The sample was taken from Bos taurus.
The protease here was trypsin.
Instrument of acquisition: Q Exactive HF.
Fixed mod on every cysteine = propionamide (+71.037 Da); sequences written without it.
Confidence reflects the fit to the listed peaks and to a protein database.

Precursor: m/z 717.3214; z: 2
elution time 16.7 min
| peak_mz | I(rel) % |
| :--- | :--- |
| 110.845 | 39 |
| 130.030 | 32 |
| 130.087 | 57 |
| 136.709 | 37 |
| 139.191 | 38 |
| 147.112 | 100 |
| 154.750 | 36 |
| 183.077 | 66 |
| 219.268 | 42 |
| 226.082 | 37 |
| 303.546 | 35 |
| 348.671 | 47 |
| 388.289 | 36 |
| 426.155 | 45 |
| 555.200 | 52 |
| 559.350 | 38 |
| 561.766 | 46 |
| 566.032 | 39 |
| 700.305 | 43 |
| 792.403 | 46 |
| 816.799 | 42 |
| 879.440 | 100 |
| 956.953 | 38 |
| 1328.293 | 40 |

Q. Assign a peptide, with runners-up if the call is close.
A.
* [Gln->pyro-Glu]-QAENESSSDDKIK [almost certain, 99%]

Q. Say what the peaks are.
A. 130.09 y1-NH3, 147.11 y1, 183.08 b2, 388.29 y3, 426.16 b4, 555.20 b5, 561.77 y10(2+), 792.40 y7, 879.44 y8

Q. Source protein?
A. Serrate RNA effector molecule homolog (SRRT, A4IFB1), residues 314 to 326.

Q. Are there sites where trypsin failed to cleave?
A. Missed cleavage count: 1; located after K11.

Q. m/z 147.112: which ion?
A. The peak at m/z 147.112 is assigned to y1, which represents the last residue (K), charge 1+.